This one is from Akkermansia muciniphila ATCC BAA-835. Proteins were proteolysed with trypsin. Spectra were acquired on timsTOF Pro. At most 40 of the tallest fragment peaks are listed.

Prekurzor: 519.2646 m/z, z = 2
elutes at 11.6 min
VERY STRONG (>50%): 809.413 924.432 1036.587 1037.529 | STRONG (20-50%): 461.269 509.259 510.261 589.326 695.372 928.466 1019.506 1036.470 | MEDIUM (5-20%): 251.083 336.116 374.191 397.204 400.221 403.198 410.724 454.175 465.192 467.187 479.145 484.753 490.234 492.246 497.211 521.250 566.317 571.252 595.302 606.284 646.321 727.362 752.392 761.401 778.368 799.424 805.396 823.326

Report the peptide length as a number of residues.
Residue count: 10.

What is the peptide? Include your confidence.
LDGYQLGSGK 0.99

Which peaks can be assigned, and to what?
ion	m/z
int DGY	336.116
y5	461.269
p-H2O(2+)	510.261
y6	589.326
y7	752.392
y8	809.413
y9	924.432

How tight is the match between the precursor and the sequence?
Theory gives m/z 519.2667; the error is then -4.1 ppm.

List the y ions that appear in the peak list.
y5, y6, y7, y8 and y9.